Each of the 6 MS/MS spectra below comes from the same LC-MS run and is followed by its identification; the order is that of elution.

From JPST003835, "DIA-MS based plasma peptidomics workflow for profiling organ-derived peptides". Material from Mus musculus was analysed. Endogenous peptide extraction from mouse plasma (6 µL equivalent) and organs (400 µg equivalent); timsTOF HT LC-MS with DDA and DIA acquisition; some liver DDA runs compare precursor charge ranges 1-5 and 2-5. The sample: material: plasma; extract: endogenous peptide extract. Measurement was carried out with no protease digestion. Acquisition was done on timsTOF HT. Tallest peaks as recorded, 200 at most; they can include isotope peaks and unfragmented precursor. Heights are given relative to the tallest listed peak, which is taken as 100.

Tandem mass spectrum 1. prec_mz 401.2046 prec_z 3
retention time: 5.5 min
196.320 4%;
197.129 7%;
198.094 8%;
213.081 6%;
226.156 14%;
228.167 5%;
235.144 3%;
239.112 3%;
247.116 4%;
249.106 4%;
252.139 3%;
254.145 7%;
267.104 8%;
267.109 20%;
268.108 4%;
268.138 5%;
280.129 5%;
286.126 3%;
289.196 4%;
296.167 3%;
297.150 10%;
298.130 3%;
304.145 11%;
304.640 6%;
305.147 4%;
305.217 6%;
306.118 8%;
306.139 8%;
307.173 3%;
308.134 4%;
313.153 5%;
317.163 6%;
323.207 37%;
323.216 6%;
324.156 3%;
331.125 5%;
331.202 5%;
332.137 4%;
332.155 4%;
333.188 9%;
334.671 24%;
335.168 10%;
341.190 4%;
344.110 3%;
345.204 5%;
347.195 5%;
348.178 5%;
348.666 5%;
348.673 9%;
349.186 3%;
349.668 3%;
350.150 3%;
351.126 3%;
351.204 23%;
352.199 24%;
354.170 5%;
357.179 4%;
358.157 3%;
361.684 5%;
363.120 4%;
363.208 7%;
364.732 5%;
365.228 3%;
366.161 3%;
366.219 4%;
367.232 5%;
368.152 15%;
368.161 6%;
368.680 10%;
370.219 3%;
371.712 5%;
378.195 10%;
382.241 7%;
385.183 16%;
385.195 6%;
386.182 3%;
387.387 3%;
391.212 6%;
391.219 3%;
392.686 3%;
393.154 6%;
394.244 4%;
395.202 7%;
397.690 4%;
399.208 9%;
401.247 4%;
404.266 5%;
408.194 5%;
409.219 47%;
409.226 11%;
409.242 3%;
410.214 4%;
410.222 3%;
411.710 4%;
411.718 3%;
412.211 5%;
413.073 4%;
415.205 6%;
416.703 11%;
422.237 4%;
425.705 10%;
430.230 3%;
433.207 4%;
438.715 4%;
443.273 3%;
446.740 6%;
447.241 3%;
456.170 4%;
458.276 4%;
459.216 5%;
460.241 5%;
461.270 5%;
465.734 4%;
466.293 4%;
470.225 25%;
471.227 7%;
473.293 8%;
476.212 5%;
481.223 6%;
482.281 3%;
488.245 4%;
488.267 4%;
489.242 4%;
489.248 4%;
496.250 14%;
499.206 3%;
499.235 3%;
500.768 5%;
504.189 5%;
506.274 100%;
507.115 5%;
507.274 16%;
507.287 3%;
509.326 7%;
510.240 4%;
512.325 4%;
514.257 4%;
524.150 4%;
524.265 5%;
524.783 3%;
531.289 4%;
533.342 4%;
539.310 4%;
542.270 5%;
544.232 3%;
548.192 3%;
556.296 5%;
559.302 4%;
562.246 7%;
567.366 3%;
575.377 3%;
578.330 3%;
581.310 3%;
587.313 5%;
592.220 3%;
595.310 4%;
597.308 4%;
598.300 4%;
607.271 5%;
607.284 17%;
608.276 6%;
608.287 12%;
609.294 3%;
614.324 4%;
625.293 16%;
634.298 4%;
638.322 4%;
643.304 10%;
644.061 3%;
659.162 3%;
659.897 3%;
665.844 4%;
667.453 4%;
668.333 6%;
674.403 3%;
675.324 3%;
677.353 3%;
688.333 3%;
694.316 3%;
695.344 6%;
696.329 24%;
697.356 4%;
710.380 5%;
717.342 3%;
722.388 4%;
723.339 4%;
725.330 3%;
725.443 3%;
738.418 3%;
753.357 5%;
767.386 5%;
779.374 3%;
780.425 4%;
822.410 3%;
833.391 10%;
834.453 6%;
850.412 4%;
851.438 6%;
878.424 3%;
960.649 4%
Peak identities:
- a2, 239.11
- b2, 267.11
- b5-H2O(2+), 304.15
- b5-NH3(2+), 304.64
- b5(2+), 313.15
- b6(2+), 348.67
- b3-H2O, 350.15
- int(PGPV), 351.20
- y3, 352.20
- b3, 368.16
- precursor-H2O(3+), 395.20
- y4, 409.22
- b8-H2O(2+), 416.70
- b8(2+), 425.71
- int(TKEA), 430.23
- b4, 496.25
- y5, 506.27
- y5 M+1, 507.27
- y10-NH3(2+), 524.27
- b5-H2O, 607.28
- b5-NH3, 608.28
- b5-H2O M+1, 608.29
- b5-H2O M+2, 609.29
- b5, 625.29
- a6, 668.33
- y7-H2O, 688.33
- b6, 696.33
- a8, 822.41
- b8-NH3, 833.39
- y8, 834.45
- b8, 850.41
Candidates:
1. HETKEAPGPVH: confident
Cleavages seen: 7 of 10; Source protein: P-selectin glycoprotein ligand 1 (Selplg, Q62170); Taxon: Mus musculus

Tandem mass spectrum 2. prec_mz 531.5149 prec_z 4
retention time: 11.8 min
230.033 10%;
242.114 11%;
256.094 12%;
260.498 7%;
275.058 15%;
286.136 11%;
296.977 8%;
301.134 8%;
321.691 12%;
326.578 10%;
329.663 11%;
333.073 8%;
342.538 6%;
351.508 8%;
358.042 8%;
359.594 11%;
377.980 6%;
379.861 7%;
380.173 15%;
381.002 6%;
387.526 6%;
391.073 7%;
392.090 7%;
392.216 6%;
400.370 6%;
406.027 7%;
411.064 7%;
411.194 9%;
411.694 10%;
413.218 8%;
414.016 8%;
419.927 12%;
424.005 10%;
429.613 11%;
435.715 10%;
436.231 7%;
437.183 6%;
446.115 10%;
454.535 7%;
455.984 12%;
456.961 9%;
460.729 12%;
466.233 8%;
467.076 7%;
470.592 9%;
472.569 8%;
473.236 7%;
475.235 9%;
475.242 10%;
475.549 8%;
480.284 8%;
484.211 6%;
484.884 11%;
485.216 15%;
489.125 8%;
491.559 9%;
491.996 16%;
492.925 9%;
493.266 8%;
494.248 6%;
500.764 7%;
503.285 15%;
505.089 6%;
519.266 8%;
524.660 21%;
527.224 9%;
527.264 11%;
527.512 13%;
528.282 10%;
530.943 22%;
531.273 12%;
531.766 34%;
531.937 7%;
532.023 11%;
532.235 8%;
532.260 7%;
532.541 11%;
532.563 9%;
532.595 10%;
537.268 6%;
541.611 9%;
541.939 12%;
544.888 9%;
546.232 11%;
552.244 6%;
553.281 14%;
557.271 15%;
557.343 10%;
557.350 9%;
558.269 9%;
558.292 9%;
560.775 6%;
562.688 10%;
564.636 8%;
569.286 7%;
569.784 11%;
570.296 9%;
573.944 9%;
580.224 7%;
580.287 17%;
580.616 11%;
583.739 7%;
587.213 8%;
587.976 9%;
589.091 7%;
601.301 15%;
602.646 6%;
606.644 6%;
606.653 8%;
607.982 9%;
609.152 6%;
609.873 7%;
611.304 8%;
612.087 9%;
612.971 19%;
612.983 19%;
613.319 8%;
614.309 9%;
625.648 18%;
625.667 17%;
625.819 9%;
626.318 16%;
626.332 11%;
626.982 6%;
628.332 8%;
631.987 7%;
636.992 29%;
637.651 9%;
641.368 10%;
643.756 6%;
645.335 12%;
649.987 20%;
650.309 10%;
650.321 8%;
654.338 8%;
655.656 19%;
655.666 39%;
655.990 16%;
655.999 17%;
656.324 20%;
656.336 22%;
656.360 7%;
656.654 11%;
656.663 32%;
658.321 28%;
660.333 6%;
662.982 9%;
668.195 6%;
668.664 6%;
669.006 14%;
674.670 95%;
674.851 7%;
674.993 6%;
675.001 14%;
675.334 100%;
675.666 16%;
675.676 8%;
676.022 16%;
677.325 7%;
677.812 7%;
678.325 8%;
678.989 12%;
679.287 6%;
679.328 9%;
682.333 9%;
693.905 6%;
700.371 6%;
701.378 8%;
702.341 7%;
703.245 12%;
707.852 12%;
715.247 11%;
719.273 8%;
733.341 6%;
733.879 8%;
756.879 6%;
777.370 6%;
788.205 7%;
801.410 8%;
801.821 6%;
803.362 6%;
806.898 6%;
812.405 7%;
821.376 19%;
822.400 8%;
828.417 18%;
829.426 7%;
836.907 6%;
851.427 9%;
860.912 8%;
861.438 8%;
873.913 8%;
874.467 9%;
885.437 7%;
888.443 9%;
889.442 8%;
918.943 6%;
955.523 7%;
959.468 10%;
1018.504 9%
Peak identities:
- y4-NH3(2+), 242.11
- y6(2+), 329.66
- y10(3+), 379.86
- y7(2+), 411.19
- y7(2+) M+1, 411.69
- y3, 413.22
- y8-H2O(2+), 466.23
- y8(2+), 475.24
- y18(4+), 492.00
- precursor-NH3(4+), 527.26
- precursor-NH3(4+) M+1, 527.51
- y14(3+), 541.61
- b16(3+), 541.94
- y5, 557.27
- y5 M+1, 558.27
- y10-NH3(2+), 560.78
- y10(2+), 569.29
- y16(3+), 612.97
- y18(3+), 655.66
- y18(3+) M+1, 655.99
- y18(3+) M+2, 656.32
- y18(3+) M+3, 656.65
- y6, 658.32
- y19(3+), 674.67
- y19(3+) M+1, 675.00
- y12(2+), 677.33
- b16(2+), 812.41
- y7, 821.38
- y15-NH3(2+), 860.91
- y9-H2O, 1018.50
Candidates:
1. TGGAVDRLTDTSKYTGSHKE: probable
Cleavages seen: 12 of 19; Source protein: Tubulin polymerization-promoting protein family member 3 (Tppp3, Q9CRB6); Taxon: Mus musculus

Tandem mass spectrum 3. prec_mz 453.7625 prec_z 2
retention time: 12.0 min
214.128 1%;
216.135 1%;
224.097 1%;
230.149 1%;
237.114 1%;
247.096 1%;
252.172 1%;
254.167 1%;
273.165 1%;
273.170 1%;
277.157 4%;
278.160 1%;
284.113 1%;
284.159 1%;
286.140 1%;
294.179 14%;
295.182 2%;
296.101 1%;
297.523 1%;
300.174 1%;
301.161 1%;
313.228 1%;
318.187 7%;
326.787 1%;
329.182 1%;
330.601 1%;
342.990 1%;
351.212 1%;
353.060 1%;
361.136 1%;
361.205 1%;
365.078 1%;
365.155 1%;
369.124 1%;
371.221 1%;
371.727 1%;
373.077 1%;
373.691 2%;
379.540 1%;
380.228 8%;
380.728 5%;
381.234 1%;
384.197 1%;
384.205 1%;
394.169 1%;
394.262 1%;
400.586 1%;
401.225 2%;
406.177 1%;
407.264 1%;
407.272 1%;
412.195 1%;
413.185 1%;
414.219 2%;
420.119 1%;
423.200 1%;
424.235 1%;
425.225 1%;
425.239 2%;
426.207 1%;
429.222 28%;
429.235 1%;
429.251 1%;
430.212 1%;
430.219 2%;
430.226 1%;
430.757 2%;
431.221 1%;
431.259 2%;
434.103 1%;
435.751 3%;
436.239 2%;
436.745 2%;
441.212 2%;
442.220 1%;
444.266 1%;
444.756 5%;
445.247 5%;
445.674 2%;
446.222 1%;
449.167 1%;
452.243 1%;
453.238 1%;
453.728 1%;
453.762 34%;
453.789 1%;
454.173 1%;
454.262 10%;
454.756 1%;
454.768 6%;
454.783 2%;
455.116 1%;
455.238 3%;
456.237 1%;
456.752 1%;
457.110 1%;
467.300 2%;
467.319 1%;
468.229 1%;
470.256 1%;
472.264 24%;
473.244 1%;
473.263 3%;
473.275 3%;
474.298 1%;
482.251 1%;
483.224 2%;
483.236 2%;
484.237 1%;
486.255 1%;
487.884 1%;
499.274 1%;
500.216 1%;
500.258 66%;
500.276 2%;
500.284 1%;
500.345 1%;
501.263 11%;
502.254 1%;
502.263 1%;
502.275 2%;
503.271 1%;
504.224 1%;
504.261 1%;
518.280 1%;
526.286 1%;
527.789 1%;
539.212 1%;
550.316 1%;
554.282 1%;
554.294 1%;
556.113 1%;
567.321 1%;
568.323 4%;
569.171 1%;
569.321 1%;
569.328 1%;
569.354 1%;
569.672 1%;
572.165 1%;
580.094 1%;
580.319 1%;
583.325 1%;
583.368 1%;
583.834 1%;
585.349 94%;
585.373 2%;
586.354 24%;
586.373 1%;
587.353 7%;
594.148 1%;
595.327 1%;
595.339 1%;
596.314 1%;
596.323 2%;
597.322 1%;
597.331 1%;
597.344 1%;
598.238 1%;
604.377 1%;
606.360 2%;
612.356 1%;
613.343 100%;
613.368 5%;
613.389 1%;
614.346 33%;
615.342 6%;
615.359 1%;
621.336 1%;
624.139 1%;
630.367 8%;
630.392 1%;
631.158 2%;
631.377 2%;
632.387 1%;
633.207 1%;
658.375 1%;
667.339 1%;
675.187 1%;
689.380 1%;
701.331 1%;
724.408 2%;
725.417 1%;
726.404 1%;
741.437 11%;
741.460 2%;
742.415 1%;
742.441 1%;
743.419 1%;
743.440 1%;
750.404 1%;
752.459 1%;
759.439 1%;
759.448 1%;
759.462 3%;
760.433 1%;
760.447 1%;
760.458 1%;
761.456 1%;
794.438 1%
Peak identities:
- b2, 214.13
- a3, 273.17
- y2-NH3, 277.16
- y2-NH3 M+1, 278.16
- y2, 294.18
- y2 M+1, 295.18
- b3, 301.16
- b7(2+), 371.22
- a4, 401.23
- y3, 407.26
- b4-NH3, 412.20
- b4, 429.22
- precursor-H2O(2+), 444.76
- precursor-NH3(2+), 445.25
- precursor(2+), 453.76
- precursor(2+) M+1, 454.26
- precursor(2+) M+2, 454.77
- a5, 472.26
- a5 M+1, 473.26
- b5-H2O, 482.25
- b5-NH3, 483.24
- b5-NH3 M+1, 484.24
- b5, 500.26
- a6, 585.35
- a6 M+1, 586.35
- a6 M+2, 587.35
- b6-H2O, 595.34
- b6-NH3, 596.31
- y5, 606.36
- b6, 613.34
- b6 M+1, 614.35
- b7-NH3, 724.41
- b7-NH3 M+1, 725.42
- b7, 741.44
- b7 M+1, 742.44
- b7 M+2, 743.44
- y7, 750.40
Candidates:
1. RGSQALKF: confident
Cleavages seen: 7 of 7; Source protein: E3 ubiquitin-protein ligase TRIP12 (Trip12, G5E870); Taxon: Mus musculus

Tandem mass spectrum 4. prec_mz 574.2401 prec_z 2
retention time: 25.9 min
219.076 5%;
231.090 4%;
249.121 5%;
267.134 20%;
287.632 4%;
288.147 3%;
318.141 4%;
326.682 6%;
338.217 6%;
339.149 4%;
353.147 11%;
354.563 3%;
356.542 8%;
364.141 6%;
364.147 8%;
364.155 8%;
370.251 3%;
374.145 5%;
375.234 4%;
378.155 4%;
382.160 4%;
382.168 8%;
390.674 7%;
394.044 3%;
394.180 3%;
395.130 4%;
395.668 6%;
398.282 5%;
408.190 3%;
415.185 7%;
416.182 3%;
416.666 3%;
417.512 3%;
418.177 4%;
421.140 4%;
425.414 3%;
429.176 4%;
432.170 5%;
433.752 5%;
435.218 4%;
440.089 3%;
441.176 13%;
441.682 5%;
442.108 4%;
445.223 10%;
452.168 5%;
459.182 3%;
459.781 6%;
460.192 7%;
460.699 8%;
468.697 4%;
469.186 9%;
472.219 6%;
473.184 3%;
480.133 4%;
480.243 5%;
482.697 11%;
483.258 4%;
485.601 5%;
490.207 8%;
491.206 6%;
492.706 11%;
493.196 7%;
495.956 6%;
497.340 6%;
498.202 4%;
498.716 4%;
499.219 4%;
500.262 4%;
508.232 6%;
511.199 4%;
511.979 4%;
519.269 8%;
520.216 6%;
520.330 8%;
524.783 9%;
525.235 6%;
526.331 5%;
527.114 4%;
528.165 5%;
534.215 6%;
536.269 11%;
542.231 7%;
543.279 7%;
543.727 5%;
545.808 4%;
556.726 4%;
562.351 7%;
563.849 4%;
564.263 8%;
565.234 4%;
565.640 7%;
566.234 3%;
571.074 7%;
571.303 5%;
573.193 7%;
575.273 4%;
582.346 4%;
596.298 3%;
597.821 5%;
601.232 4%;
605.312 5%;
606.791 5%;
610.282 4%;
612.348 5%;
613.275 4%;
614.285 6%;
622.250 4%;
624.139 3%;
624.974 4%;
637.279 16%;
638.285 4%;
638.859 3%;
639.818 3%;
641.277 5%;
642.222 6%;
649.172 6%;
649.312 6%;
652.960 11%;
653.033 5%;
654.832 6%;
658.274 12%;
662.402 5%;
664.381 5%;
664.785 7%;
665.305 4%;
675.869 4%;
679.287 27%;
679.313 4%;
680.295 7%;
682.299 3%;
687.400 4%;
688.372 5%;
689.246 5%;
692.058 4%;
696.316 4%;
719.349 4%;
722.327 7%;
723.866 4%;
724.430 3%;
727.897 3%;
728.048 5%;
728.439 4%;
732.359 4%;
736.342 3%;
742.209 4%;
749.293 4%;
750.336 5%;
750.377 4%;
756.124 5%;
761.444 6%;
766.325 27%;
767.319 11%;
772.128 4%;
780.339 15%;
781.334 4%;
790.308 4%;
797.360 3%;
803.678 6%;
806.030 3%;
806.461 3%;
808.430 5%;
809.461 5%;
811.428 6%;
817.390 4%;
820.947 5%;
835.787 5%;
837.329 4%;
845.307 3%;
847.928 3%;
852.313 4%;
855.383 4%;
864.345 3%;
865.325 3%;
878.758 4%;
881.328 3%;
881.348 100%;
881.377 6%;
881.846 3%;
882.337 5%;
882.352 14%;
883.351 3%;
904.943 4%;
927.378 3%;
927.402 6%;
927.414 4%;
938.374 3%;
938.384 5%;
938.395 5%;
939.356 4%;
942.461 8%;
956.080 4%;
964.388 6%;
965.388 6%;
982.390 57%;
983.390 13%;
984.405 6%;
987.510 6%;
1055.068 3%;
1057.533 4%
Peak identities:
- y2-H2O, 249.12
- y2, 267.13
- y3-H2O, 364.15
- y3, 382.16
- b7-H2O(2+), 432.17
- int(MRF), 435.22
- b7(2+), 441.18
- b4-NH3, 473.18
- b8-H2O(2+), 482.70
- b4, 490.21
- y4-H2O, 493.20
- y4, 511.20
- int(MRFE), 564.26
- precursor-H2O(2+), 565.23
- b5, 637.28
- b5 M+1, 638.29
- y5, 658.27
- b6-NH3, 749.29
- b6, 766.33
- b7, 881.35
- y7-H2O, 927.40
- b8-H2O, 964.39
- b8-H2O M+1, 965.39
- b8, 982.39
- b8 M+1, 983.39
Candidates:
1. SDMRFEDTF: confident
Cleavages seen: 5 of 8; Source protein: Lysine-specific demethylase 4C (Kdm4c, Q8VCD7); Taxon: Mus musculus

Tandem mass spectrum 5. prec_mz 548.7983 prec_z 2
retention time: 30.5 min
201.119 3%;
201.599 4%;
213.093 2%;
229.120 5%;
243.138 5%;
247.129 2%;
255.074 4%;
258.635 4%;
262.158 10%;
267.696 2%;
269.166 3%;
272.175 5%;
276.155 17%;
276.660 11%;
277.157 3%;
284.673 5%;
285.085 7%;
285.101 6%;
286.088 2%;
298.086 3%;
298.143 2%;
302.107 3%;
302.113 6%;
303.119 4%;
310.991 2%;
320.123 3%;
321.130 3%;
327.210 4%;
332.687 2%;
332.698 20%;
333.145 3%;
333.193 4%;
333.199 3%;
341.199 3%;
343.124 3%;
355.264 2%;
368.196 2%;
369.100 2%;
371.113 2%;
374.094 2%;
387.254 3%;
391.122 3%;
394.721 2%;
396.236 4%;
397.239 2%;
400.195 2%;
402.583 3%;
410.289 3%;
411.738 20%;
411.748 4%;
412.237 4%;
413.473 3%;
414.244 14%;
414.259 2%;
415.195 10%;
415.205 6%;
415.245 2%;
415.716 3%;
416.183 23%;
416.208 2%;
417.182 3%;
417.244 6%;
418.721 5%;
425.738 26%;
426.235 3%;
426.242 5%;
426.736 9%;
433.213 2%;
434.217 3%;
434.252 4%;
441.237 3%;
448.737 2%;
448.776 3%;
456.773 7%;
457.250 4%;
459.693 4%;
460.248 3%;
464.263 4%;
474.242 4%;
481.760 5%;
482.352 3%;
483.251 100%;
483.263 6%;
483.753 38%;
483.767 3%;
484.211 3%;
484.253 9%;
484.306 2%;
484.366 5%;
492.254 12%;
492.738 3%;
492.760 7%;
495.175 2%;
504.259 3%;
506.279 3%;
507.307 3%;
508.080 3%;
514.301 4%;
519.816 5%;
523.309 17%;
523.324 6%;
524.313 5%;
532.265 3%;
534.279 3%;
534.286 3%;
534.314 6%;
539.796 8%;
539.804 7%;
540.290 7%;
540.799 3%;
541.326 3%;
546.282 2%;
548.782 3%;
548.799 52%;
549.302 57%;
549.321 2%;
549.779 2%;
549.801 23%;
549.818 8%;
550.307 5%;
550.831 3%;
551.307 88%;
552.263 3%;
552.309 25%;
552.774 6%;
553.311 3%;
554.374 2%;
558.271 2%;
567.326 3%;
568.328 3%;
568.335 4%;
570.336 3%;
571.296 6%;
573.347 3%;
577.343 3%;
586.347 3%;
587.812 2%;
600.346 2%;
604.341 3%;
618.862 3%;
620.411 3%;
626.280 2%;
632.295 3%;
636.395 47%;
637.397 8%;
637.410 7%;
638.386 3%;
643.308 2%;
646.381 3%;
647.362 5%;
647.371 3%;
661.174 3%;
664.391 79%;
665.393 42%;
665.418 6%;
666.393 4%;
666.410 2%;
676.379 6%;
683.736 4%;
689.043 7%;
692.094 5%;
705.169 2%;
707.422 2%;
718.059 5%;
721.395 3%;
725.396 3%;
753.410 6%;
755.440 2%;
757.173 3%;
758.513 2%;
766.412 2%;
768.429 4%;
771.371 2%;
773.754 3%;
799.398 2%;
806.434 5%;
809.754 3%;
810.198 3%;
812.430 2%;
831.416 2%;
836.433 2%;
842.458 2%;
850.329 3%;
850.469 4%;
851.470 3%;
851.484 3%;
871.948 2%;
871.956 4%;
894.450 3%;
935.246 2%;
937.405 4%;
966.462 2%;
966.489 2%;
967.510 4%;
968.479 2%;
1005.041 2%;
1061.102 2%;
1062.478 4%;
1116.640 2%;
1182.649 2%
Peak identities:
- y2-H2O, 229.12
- y2, 247.13
- b5(2+), 276.16
- int(WD), 302.11
- b3, 327.21
- b6(2+), 332.70
- b6(2+) M+1, 333.20
- b4-H2O, 396.24
- b4-H2O M+1, 397.24
- b4, 414.24
- y3-H2O, 415.20
- b7(2+), 425.74
- b7(2+) M+1, 426.24
- b7(2+) M+1, 426.24
- y3, 433.21
- b8-H2O(2+), 474.24
- b8(2+), 483.25
- b8(2+) M+1, 483.75
- b8(2+) M+2, 484.25
- a5, 523.31
- a5 M+1, 524.31
- b5-NH3, 534.28
- precursor-H2O(2+), 539.80
- precursor-NH3(2+), 540.29
- precursor(2+), 548.80
- precursor(2+) M+1, 549.30
- precursor(2+) M+2, 549.80
- precursor(2+) M+3, 550.31
- b5, 551.31
- b5 M+1, 552.31
- b5 M+2, 553.31
- a6, 636.40
- a6 M+1, 637.40
- b6-H2O, 646.38
- b6-NH3, 647.36
- b6, 664.39
- b6 M+1, 665.39
- b6 M+2, 666.39
- b7, 850.47
- b7 M+1, 851.47
Candidates:
1. RGLSHLWDL: confident
Cleavages seen: 6 of 8

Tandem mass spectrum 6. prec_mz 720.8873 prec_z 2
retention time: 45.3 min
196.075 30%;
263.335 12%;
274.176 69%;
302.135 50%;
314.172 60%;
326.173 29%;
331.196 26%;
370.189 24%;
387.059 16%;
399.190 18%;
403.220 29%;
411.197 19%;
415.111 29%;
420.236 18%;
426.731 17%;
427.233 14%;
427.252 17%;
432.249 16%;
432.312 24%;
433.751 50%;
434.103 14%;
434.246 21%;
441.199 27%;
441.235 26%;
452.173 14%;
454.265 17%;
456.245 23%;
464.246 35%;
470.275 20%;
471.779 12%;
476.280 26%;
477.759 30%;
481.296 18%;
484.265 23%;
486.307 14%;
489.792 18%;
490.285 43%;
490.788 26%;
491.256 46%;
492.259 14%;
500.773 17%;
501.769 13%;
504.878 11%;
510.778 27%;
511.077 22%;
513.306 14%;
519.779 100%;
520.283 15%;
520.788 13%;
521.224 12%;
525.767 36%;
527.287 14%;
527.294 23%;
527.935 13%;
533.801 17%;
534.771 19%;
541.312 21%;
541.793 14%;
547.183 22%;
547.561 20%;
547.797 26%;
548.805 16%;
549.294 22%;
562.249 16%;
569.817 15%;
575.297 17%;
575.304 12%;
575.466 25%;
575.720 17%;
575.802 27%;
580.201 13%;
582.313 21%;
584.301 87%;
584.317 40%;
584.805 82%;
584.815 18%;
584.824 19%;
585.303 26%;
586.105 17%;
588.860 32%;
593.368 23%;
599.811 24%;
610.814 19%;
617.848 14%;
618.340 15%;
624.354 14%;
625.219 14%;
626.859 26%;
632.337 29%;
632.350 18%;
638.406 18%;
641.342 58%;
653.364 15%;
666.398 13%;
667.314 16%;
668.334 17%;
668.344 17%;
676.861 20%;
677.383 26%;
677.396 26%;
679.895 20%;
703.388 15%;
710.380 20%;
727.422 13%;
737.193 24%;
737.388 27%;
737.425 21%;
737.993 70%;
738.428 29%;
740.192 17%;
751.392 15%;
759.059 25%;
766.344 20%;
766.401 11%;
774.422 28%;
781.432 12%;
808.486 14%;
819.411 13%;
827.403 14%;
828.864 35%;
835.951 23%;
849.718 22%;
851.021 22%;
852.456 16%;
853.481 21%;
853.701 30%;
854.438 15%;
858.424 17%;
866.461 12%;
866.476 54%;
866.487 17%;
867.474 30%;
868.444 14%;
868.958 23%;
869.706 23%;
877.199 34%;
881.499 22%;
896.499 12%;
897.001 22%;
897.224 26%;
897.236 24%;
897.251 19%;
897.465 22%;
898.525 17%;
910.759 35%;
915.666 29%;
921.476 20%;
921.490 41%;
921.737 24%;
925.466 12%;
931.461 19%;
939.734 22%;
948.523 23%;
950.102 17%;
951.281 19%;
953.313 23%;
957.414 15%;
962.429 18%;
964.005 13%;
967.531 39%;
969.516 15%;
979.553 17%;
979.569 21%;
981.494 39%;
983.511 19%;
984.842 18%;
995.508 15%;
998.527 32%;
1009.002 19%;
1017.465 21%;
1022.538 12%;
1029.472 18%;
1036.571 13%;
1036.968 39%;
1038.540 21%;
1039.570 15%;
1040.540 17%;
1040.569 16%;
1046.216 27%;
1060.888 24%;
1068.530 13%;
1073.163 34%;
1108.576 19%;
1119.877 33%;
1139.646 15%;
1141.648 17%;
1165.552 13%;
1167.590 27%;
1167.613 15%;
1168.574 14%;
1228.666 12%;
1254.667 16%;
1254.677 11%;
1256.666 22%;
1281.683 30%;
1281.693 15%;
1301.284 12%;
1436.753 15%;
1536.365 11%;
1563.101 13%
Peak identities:
- y3, 274.18
- b3, 302.14
- b4, 399.19
- y4, 403.22
- y5-H2O, 456.25
- b9(2+), 484.27
- b10-H2O(2+), 510.78
- b10(2+), 519.78
- b10(2+) M+1, 520.28
- b10(2+) M+2, 520.79
- b11-H2O(2+), 575.30
- b11-NH3(2+), 575.80
- b11(2+), 584.30
- b11(2+) M+1, 584.81
- b11(2+) M+2, 585.30
- b12-NH3(2+), 632.34
- y13(2+), 677.38
- b8, 854.44
- b9, 967.53
- b10, 1038.54
- y11, 1139.65
- b11, 1167.59
- y12, 1254.67
Candidates:
1. SVDPLDRALAELAA: probable
Cleavages seen: 8 of 13